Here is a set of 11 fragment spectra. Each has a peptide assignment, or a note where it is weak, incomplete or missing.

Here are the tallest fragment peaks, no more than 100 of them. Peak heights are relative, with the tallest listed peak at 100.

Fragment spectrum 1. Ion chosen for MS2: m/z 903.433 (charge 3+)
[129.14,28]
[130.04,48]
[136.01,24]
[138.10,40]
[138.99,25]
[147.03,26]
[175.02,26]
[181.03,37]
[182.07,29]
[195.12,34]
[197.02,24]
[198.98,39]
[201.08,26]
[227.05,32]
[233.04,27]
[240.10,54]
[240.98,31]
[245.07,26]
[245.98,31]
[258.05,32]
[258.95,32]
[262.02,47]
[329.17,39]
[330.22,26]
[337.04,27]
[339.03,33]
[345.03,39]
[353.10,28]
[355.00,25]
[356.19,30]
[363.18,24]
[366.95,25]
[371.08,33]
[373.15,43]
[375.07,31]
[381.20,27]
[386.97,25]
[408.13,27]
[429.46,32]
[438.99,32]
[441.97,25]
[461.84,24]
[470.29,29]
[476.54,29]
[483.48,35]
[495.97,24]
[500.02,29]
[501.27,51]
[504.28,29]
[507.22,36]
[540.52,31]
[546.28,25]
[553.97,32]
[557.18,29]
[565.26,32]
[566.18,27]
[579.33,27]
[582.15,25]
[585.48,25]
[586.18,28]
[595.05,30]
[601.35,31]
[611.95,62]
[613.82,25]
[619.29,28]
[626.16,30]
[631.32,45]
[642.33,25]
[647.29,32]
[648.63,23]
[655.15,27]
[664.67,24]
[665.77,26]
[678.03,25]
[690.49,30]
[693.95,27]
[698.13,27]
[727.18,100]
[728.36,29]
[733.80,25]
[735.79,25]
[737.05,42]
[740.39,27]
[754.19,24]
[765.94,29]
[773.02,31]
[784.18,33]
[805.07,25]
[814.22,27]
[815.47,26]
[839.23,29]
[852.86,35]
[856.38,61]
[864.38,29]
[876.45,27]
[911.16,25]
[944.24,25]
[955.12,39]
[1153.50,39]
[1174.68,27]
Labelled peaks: no ion series assigned
Call: no peptide assigned

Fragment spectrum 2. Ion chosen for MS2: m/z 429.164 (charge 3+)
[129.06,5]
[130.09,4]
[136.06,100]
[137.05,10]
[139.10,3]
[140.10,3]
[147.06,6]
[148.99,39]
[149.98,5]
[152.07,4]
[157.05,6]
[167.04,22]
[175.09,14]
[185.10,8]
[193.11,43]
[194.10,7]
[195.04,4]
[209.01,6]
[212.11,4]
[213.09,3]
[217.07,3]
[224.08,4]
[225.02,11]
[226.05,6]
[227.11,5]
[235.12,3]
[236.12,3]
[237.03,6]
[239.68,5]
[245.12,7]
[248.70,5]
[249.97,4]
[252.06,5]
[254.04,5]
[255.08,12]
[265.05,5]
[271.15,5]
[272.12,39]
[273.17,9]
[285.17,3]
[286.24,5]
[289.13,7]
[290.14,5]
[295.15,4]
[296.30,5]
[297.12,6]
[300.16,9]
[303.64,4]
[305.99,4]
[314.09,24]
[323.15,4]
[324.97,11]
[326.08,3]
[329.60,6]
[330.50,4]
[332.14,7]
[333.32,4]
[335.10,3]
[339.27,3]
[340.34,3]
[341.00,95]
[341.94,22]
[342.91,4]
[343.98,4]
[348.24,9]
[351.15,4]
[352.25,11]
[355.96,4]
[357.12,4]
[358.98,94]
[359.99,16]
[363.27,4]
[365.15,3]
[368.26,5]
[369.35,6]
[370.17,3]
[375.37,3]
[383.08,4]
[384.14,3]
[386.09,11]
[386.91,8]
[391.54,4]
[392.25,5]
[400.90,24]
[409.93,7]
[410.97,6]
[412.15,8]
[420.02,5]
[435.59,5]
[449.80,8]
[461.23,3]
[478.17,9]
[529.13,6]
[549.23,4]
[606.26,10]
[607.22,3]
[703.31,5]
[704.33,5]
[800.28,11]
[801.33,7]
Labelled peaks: y1 +R 175.09; y2 +P 272.12; y6 704.33; y2-NH3 255.08; y3-H3PO4 341.00; y4-H3PO4 478.17; y7-H3PO4++ 352.25; b3-H2O 300.16; a2 193.11; imm. Y 136.06
Call: GYPS(+79.97)PGAHS(+79.97)PR
Estimated confidence: very high, 99%
Alternative assignments: -

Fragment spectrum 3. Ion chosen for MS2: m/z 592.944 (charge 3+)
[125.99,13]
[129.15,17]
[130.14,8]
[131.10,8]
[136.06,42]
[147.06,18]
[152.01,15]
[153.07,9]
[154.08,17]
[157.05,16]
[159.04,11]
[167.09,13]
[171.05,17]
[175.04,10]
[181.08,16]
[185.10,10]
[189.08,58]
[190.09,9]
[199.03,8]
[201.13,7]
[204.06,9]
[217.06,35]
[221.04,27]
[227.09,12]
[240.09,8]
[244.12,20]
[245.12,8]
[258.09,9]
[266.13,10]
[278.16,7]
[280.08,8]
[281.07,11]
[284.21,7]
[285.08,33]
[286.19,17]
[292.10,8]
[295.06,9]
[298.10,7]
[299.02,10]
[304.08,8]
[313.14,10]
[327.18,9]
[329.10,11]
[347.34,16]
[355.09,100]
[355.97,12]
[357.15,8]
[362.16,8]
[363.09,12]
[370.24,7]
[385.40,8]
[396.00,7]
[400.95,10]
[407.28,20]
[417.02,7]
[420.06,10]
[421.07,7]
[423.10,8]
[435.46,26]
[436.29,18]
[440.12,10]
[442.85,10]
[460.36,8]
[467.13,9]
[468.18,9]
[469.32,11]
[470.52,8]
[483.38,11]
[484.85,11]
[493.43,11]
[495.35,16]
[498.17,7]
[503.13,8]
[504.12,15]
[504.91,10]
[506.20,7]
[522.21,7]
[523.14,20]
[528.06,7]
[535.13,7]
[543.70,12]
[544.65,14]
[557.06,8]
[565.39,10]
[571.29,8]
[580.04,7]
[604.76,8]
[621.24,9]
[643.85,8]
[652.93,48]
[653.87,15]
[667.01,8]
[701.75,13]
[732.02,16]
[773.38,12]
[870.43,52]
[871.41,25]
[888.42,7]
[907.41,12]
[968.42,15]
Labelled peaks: y1 +K 147.06; y2 +P 244.12; y5 +PLS(+79.97) 621.24; y6++ +S 355.09; y7 +Y 871.41; y8 +P 968.42; y8++ 484.85; y12++ 701.75; b2 +SE 217.06; b3 +S 304.08; b10++ 535.13; y2-NH3 227.09; y3-H3PO4 313.14; y4-H2O 506.20; y7-H3PO4 773.38; y8-H3PO4 870.43; y12-H3PO4++ 652.93; y14-H3PO4++ 732.02; b2-H2O 199.03; b9-H2O 888.42; a2 189.08; imm. Y 136.06
Call: SESAPSLHPYSPLS(+79.97)PK
Estimated confidence: very high, 98%
Alternative assignments: -

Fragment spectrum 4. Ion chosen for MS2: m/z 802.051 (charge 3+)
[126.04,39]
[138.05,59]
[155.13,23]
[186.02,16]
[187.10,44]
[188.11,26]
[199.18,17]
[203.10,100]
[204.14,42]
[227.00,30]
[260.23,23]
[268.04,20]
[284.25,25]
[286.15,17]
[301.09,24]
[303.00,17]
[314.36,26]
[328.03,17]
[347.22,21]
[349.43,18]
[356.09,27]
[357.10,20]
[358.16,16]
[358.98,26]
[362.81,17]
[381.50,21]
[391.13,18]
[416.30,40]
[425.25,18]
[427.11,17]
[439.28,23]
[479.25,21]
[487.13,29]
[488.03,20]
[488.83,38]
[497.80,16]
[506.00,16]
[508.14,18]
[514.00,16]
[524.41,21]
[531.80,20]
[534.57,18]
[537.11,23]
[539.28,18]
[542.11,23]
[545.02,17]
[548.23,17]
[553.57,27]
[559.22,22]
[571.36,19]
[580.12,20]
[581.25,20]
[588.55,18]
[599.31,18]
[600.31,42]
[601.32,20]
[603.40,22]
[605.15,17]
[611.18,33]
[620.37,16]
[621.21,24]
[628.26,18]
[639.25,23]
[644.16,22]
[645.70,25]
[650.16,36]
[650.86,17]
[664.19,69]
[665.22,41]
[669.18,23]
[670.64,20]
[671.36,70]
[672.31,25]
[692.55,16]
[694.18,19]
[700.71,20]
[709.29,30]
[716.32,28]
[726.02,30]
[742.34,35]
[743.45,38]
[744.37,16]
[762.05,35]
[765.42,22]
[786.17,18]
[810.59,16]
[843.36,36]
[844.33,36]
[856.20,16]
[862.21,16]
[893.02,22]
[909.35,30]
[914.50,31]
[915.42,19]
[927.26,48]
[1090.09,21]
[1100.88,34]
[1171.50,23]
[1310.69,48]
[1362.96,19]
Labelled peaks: y3 +AGR 303.00; y4 +L 416.30; y5 +A 487.13; y6 +L 600.31; y7 +A 671.36; y8 +A 742.34; y9 +T 843.36; y10 +A 914.50; b2 +AD 187.10; b4 +GG 301.09; b7 +PET 628.26; b10 +GEL 927.26; b10-H2O 909.35; y6 13C 601.32; y7 13C 672.31; y10 13C 915.42
Call: ADGGPETGELPS(+79.97)IGEATAALALAGR
Estimated confidence: high, 85%
Alternative assignments: ADGGPET(+79.97)GELPSIGEATAALALAGR (very low, 15%)

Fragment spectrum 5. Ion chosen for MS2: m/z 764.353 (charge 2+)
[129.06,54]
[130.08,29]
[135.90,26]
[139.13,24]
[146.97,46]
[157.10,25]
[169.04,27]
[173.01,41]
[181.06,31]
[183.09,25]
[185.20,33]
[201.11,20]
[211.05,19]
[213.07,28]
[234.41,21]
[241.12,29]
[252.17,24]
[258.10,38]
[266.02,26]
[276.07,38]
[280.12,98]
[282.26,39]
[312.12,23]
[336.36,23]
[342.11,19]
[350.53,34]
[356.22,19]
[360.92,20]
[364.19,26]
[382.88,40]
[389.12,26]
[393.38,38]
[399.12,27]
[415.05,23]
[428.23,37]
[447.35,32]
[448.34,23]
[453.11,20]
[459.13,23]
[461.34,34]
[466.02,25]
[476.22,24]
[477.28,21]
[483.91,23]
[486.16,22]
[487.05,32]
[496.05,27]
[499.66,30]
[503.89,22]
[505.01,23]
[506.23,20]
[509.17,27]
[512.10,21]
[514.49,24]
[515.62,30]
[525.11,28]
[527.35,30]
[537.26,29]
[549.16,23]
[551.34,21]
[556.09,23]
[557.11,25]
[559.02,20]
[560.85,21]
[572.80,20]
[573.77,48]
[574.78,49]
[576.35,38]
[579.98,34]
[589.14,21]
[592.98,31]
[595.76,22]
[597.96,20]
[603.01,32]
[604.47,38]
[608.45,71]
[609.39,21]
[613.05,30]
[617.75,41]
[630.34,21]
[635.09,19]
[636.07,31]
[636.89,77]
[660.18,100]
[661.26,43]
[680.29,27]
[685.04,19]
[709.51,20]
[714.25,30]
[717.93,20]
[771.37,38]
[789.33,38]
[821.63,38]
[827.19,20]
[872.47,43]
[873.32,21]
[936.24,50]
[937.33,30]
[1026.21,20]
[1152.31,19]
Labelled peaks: no ion series assigned
Call: unknown

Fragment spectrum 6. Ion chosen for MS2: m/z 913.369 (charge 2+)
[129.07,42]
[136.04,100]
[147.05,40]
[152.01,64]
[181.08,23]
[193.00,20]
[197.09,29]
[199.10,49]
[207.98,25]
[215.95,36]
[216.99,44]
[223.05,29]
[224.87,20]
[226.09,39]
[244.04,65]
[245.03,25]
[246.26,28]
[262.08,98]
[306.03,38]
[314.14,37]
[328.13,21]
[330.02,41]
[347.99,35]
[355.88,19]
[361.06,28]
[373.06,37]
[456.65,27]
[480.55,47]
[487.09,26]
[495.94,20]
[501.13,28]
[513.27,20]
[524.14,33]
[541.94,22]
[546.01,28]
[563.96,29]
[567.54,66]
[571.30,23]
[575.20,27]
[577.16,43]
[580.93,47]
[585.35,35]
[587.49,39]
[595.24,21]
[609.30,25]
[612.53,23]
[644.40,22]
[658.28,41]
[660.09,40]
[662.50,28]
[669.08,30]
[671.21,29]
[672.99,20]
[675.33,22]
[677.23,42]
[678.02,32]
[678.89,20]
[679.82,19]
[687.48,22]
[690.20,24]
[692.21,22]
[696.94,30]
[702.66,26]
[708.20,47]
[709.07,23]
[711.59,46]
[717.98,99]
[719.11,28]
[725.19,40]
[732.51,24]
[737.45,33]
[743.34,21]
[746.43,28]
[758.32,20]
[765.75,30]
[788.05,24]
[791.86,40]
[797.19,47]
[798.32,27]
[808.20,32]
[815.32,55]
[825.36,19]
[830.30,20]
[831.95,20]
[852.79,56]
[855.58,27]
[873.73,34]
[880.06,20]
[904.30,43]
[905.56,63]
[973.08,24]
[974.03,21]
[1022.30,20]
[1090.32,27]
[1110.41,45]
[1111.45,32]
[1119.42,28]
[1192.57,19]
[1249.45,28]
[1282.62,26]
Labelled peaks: y1 +K 147.05; y2 +D 262.08; y3 +V 361.06; y5 +SE 577.16; y6 +M 708.20; y14++ 791.86; b2 +NE 244.04; b3 +E 373.06; b11 1249.45; y1-H2O 129.07; y6-H2O 690.20; y10-H3PO4 1110.41; a2 215.95; a10 1090.32; y6 13C 709.07; y10-H3PO4 13C 1111.45
Call: NEESASHS(+79.97)PVMSEVDK
Estimated confidence: high, 90%
Alternative assignments: NEESAS(+79.97)HSPVMSEVDK (very low, 5%)

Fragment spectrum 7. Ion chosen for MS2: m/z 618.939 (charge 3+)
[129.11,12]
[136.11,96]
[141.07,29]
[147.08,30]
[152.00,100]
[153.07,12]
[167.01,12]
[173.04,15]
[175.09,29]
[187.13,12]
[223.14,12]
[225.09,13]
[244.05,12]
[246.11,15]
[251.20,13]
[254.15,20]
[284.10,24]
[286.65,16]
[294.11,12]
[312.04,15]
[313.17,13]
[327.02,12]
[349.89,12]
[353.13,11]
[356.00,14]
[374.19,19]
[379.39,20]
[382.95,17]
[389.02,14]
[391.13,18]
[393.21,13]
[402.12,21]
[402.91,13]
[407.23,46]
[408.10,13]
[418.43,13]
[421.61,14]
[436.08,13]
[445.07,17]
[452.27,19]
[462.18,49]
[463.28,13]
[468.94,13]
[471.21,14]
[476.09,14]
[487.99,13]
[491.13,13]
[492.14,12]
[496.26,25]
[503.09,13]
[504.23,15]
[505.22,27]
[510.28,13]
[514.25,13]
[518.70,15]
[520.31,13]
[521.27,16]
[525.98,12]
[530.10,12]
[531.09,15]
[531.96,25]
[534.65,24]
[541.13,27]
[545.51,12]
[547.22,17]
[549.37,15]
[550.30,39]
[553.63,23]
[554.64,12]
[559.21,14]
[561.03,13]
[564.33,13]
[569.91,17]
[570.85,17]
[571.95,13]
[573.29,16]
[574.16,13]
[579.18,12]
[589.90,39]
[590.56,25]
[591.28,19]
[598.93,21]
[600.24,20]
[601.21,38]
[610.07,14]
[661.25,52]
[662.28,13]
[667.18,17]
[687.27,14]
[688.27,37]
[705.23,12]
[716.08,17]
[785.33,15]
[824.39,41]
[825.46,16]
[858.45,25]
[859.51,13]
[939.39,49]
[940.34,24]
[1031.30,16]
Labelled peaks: y1 +R 175.09; y3 +SE 391.13; y4 +A 462.18; y6 +AQ 661.25; y7 +Y 824.39; y8 +D 939.39; y15+++ 589.90; b2 +SH 225.09; b4 +S(+79.97)L 505.22; b7++ +PNS 402.12; b3-H3PO4 294.11; b4-H3PO4 407.23; b5-H3PO4 504.23; b7-H3PO4++ 353.13; b12-H2O++ or a6 688.27; imm. Y 136.11; b4-H3PO4 13C 408.10; y4 13C 463.28; y6 13C 662.28; y7 13C 825.46; y8 13C 940.34
Call: SHS(+79.97)LPNSLDYAQASER
Estimated confidence: low, 60%
Alternative assignments: SHSLPNS(+79.97)LDYAQASER (very low, 25%); S(+79.97)HSLPNSLDYAQASER (very low, 10%)

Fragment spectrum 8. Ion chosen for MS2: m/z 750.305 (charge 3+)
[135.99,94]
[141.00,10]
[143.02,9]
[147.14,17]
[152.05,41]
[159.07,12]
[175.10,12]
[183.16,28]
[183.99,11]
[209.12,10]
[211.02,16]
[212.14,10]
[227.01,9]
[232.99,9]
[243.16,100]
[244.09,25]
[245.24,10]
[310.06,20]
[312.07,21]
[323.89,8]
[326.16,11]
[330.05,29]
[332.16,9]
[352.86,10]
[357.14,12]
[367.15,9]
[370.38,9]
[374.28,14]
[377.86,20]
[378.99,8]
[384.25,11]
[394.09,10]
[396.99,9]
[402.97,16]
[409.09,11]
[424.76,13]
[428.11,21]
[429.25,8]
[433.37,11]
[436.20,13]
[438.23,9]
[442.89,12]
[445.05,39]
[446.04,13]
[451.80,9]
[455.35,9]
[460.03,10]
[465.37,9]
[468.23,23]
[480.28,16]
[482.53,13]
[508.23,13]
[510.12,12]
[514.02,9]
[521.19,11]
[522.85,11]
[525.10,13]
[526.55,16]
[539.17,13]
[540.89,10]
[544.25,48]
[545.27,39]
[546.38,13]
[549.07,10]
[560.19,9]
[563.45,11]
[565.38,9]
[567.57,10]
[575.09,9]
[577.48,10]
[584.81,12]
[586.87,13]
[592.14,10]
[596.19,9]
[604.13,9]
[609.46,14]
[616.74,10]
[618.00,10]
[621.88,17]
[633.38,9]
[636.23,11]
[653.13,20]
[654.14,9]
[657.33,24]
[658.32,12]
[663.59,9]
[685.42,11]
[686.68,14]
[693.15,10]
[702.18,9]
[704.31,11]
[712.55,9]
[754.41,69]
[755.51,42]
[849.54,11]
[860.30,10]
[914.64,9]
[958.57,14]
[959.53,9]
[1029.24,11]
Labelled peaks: y1 +R 175.10; y2++ +Q 152.05; y4 +AA 445.05; y5 +V 544.25; y6 +L 657.33; y7 +P 754.41; y9 +GF 958.57; b9++ 575.09; y3-NH3 357.14; y4 13C 446.04; y6 13C 658.32; y7 13C 755.51; y9 13C 959.53
Call: S(+79.97)DSSTS(+79.97)RTS(+79.97)AAGFPLVAAQR
Estimated confidence: very low, 5%
Alternative assignments: S(+79.97)DSS(+79.97)TSRTS(+79.97)AAGFPLVAAQR (very low, 5%); S(+79.97)DSS(+79.97)TS(+79.97)RTSAAGFPLVAAQR (very low, 5%); SDS(+79.97)S(+79.97)TSRTS(+79.97)AAGFPLVAAQR (very low, 5%); something else (moderate, 80%)

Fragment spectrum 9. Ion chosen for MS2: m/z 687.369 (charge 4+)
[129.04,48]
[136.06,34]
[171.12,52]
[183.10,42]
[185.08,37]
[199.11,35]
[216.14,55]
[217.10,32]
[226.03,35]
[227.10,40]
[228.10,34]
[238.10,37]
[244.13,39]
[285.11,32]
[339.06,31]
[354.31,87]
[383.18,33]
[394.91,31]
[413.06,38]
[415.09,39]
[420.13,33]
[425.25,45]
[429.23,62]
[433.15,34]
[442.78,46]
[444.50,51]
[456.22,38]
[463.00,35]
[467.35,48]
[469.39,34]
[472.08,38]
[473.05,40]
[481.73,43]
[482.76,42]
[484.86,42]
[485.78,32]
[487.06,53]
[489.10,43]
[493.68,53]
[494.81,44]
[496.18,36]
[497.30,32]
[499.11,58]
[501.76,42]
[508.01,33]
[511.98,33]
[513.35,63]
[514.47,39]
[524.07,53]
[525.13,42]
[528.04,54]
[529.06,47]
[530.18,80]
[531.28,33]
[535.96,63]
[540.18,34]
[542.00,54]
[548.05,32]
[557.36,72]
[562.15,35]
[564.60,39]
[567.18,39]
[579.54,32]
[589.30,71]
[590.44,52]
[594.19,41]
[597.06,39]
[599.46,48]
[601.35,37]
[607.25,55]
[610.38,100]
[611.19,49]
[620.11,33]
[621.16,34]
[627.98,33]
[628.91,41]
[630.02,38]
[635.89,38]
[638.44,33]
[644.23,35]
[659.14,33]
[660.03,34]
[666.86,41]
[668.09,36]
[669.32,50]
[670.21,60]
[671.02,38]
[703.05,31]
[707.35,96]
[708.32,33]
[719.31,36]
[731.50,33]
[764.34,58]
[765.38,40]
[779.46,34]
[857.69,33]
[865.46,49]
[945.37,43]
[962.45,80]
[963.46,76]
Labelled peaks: y4 513.35; y5 +P 610.38; y6 +P 707.35; y7 +G 764.34; y8 +T 865.46; y9 +P 962.45; b2 +SK 216.14; b3 +S(+79.97) 383.18; y5 13C 611.19; y6 13C 708.32
Call: SKS(+79.97)PPKVPIVIQDDSLPTGPPPQIR
Estimated confidence: high, 95%
Alternative assignments: -

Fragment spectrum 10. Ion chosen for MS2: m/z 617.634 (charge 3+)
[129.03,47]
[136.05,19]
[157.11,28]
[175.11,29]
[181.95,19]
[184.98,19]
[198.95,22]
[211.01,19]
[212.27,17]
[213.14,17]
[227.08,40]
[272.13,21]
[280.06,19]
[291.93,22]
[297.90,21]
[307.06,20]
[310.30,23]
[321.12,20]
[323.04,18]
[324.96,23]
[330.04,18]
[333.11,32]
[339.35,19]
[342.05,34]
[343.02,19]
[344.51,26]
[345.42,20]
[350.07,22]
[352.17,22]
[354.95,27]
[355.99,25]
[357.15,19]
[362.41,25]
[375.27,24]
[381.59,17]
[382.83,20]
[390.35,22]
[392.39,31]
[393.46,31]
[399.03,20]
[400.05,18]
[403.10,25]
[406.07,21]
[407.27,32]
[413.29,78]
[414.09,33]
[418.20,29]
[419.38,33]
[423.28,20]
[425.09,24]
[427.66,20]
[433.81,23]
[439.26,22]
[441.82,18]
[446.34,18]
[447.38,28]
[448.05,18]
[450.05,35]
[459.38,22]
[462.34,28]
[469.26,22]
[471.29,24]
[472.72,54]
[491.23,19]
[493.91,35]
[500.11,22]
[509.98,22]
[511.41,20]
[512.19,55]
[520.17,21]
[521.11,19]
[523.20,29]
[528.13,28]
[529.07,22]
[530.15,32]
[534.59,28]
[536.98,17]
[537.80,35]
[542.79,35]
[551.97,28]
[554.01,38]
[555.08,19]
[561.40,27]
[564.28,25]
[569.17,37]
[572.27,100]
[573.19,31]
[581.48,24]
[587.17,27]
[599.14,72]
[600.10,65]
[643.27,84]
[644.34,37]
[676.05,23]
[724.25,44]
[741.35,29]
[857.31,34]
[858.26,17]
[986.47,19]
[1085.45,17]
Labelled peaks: y1 +R 175.11; y3 +GT 333.11; y4 +L 446.34; y7 +AGS(+79.97) 741.35; y10++ +ETL 542.79; b2 +GV 157.11; y6-H3PO4 572.27; y7-H3PO4 643.27; y10-H3PO4++ 493.91; a2 129.03; y6-H3PO4 13C 573.19; y7-H3PO4 13C 644.34
Call: GVVPEDAVETLAGS(+79.97)LGTR
Estimated confidence: high, 90%
Alternative assignments: GVVPEDAVETLAGSLGT(+79.97)R (very low, 5%)

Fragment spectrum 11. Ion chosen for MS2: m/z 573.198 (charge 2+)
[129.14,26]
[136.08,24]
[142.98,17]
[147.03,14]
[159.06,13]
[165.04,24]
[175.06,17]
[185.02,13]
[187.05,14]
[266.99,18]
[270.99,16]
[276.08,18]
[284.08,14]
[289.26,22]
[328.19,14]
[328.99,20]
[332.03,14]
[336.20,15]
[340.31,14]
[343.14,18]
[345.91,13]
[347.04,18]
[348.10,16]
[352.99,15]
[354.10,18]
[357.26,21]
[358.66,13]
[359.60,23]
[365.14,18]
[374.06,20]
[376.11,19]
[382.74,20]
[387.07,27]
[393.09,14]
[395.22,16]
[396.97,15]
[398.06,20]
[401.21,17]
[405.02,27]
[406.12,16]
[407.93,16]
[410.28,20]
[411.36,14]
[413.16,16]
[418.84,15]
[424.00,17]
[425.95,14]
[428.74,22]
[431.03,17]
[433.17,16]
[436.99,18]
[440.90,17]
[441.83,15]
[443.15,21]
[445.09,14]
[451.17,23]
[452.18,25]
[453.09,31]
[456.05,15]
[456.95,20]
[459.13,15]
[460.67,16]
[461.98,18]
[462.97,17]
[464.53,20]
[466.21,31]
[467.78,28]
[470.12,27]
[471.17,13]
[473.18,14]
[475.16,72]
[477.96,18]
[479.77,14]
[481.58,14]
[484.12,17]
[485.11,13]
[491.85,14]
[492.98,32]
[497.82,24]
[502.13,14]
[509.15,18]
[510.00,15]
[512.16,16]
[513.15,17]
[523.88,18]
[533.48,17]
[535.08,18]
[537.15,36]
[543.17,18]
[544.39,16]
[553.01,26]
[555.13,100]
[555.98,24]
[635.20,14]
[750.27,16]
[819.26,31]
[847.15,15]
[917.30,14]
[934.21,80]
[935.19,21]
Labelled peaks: no ion series assigned
Call: no peptide assigned

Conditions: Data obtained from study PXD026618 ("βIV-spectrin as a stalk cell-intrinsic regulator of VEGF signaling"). Taxon: Mus musculus. Measured on Orbitrap Fusion Lumos. Fragments were measured at unit resolution, so match them within 0.5 m/z.